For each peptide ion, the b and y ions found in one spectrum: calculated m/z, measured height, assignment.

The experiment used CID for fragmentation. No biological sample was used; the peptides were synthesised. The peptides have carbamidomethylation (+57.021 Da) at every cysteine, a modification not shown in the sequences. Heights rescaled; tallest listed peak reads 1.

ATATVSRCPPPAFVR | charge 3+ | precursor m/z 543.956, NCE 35
> 1099.583 Th / 0.01 = y9
> 944.462 Th / 0.02 = b9
> 943.482 Th / 0.03 = y8
> 847.409 Th / 0.19 = b8
> 783.451 Th / 0.16 = y7
> 729.388 Th / 1.00 = y13 2+
> 728.374 Th / 0.01 = b14 2+
> 693.869 Th / 0.43 = y12 2+
> 687.378 Th / 0.10 = b7
> 686.398 Th / 0.19 = y6
> 643.345 Th / 0.38 = y11 2+
> 605.306 Th / 0.01 = b12 2+
> 593.811 Th / 0.69 = y10 2+
> 589.346 Th / 0.18 = y5
> 569.787 Th / 0.01 = b11 2+
> 550.295 Th / 0.06 = y9 2+
> 521.261 Th / 0.17 = b10 2+
> 492.293 Th / 0.02 = y4
> 472.735 Th / 0.20 = b9 2+
> 472.245 Th / 0.05 = y8 2+
> 444.245 Th / 0.09 = b5
> 424.208 Th / 0.12 = b8 2+
> 421.256 Th / 0.02 = y3
> 392.229 Th / 0.57 = y7 2+
> 345.177 Th / 0.05 = b4
> 344.193 Th / 0.06 = b7 2+
> 295.176 Th / 0.01 = y5 2+
> 274.187 Th / 0.01 = y2
> 246.650 Th / 0.01 = y4 2+
> 244.129 Th / 0.01 = b3
> 211.132 Th / 0.01 = y3 2+
> 175.119 Th / 0.01 = y1
> 173.092 Th / 0.05 = b2

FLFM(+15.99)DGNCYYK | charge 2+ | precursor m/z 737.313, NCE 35
> 1327.512 Th / 0.06 = b10
> 1326.549 Th / 0.01 = y10
> 1213.465 Th / 0.39 = y9
> 1164.449 Th / 0.04 = b9
> 1066.397 Th / 0.31 = y8
> 1001.386 Th / 0.03 = b8
> 919.361 Th / 0.44 = y7
> 841.355 Th / 0.03 = b7
> 804.334 Th / 0.25 = y6
> 747.313 Th / 0.05 = y5
> 727.312 Th / 0.02 = b6
> 670.291 Th / 0.10 = b5
> 663.778 Th / 0.08 = y10 2+
> 633.270 Th / 0.10 = y4
> 607.236 Th / 1.00 = y9 2+
> 555.264 Th / 0.07 = b4
> 533.702 Th / 0.03 = y8 2+
> 473.239 Th / 0.07 = y3
> 408.228 Th / 0.09 = b3
> 402.671 Th / 0.01 = y6 2+
> 310.176 Th / 0.07 = y2
> 261.160 Th / 0.09 = b2

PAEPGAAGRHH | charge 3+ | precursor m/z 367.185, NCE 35
> 802.407 Th / 0.01 = y8
> 648.332 Th / 0.01 = y6
> 577.295 Th / 0.04 = y5
> 523.251 Th / 0.06 = b6
> 506.258 Th / 0.05 = y4
> 501.747 Th / 0.33 = y10 2+
> 472.738 Th / 0.48 = b10 2+
> 452.214 Th / 0.02 = b5
> 449.237 Th / 0.03 = y3
> 401.707 Th / 0.36 = y8 2+
> 353.181 Th / 0.16 = y7 2+
> 298.140 Th / 0.19 = b3
> 293.136 Th / 0.03 = y2
> 289.151 Th / 1.00 = y5 2+
> 253.633 Th / 0.08 = y4 2+
> 225.122 Th / 0.01 = y3 2+
> 169.097 Th / 0.07 = b2
> 156.077 Th / 0.22 = y1

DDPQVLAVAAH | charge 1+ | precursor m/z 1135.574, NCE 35
> 1020.547 Th / 0.10 = y10
> 980.505 Th / 0.46 = b10
> 909.468 Th / 0.55 = b9
> 905.520 Th / 1.00 = y9
> 838.430 Th / 0.47 = b8
> 808.468 Th / 0.01 = y8
> 739.362 Th / 0.29 = b7
> 680.409 Th / 0.04 = y7
> 668.325 Th / 0.08 = b6
> 581.341 Th / 0.07 = y6
> 555.241 Th / 0.06 = b5
> 468.257 Th / 0.05 = y5
> 456.173 Th / 0.02 = b4
> 397.219 Th / 0.04 = y4
> 328.114 Th / 0.01 = b3

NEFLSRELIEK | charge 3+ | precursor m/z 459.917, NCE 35
> 1134.652 Th / 0.01 = y9
> 1102.589 Th / 0.01 = b9
> 989.505 Th / 0.01 = b8
> 987.583 Th / 0.01 = y8
> 876.421 Th / 0.01 = b7
> 874.499 Th / 0.01 = y7
> 787.467 Th / 0.01 = y6
> 747.378 Th / 0.01 = b6
> 632.351 Th / 0.09 = y10 2+
> 631.366 Th / 0.03 = y5
> 616.320 Th / 0.01 = b10 2+
> 567.830 Th / 1.00 = y9 2+
> 551.798 Th / 0.02 = b9 2+
> 504.245 Th / 0.01 = b4
> 502.324 Th / 0.02 = y4
> 494.295 Th / 0.21 = y8 2+
> 438.714 Th / 0.03 = b7 2+
> 437.753 Th / 0.13 = y7 2+
> 394.237 Th / 0.02 = y6 2+
> 391.161 Th / 0.04 = b3
> 389.239 Th / 0.05 = y3
> 374.193 Th / 0.03 = b6 2+
> 316.187 Th / 0.01 = y5 2+
> 276.155 Th / 0.01 = y2
> 251.665 Th / 0.01 = y4 2+
> 244.093 Th / 0.09 = b2
> 195.123 Th / 0.01 = y3 2+
> 147.113 Th / 0.01 = y1
> 138.581 Th / 0.01 = y2 2+

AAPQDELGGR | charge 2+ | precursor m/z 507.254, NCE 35
> 942.464 Th / 0.01 = y9
> 871.427 Th / 0.03 = y8
> 839.389 Th / 0.01 = b9
> 782.368 Th / 0.01 = b8
> 774.374 Th / 0.01 = y7
> 725.346 Th / 0.01 = b7
> 646.315 Th / 0.01 = y6
> 612.262 Th / 0.01 = b6
> 531.289 Th / 0.01 = y5
> 483.220 Th / 0.01 = b5
> 471.736 Th / 0.01 = y9 2+
> 436.217 Th / 1.00 = y8 2+
> 402.246 Th / 0.01 = y4
> 368.193 Th / 0.01 = b4
> 289.162 Th / 0.01 = y3
> 240.134 Th / 0.01 = b3
> 232.140 Th / 0.01 = y2
> 175.119 Th / 0.01 = y1
> 143.081 Th / 0.01 = b2

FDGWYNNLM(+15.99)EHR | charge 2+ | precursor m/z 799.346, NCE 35
> 1450.617 Th / 0.01 = y11
> 1423.574 Th / 0.04 = b11
> 1335.590 Th / 0.01 = y10
> 1286.515 Th / 0.01 = b10
> 1278.568 Th / 0.01 = y9
> 1157.472 Th / 0.01 = b9
> 1092.489 Th / 0.28 = y8
> 1010.437 Th / 0.03 = b8
> 929.426 Th / 0.28 = y7
> 897.353 Th / 0.02 = b7
> 815.383 Th / 0.10 = y6
> 783.310 Th / 0.05 = b6
> 725.812 Th / 0.08 = y11 2+
> 712.290 Th / 0.01 = b11 2+
> 701.340 Th / 0.08 = y5
> 669.267 Th / 0.16 = b5
> 668.299 Th / 1.00 = y10 2+
> 639.788 Th / 0.08 = y9 2+
> 588.256 Th / 0.11 = y4
> 506.203 Th / 0.04 = b4
> 465.217 Th / 0.01 = y7 2+
> 441.220 Th / 0.07 = y3
> 408.195 Th / 0.01 = y6 2+
> 320.124 Th / 0.02 = b3
> 312.178 Th / 0.08 = y2
> 263.103 Th / 0.01 = b2

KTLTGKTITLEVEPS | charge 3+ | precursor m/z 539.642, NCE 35
> 1186.704 Th / 0.01 = b11
> 1173.636 Th / 0.01 = y11
> 1057.662 Th / 0.01 = b10
> 944.578 Th / 0.01 = b9
> 887.472 Th / 0.01 = y8
> 843.530 Th / 0.01 = b8
> 774.388 Th / 0.01 = y7
> 756.438 Th / 0.02 = b14 2+
> 744.911 Th / 0.01 = y14 2+
> 730.446 Th / 0.01 = b7
> 707.911 Th / 1.00 = b13 2+
> 694.388 Th / 0.02 = y13 2+
> 673.340 Th / 0.01 = y6
> 643.390 Th / 0.11 = b12 2+
> 629.398 Th / 0.01 = b6
> 593.856 Th / 0.03 = b11 2+
> 587.322 Th / 0.01 = y11 2+
> 560.256 Th / 0.01 = y5
> 558.811 Th / 0.01 = y10 2+
> 529.334 Th / 0.03 = b10 2+
> 501.303 Th / 0.01 = b5
> 472.792 Th / 0.03 = b9 2+
> 444.282 Th / 0.01 = b4
> 431.214 Th / 0.01 = y4
> 422.269 Th / 0.01 = b8 2+
> 343.234 Th / 0.01 = b3
> 332.145 Th / 0.01 = y3
> 315.203 Th / 0.01 = b6 2+
> 251.155 Th / 0.01 = b5 2+
> 230.150 Th / 0.01 = b2
> 203.103 Th / 0.21 = y2
> 172.121 Th / 0.01 = b3 2+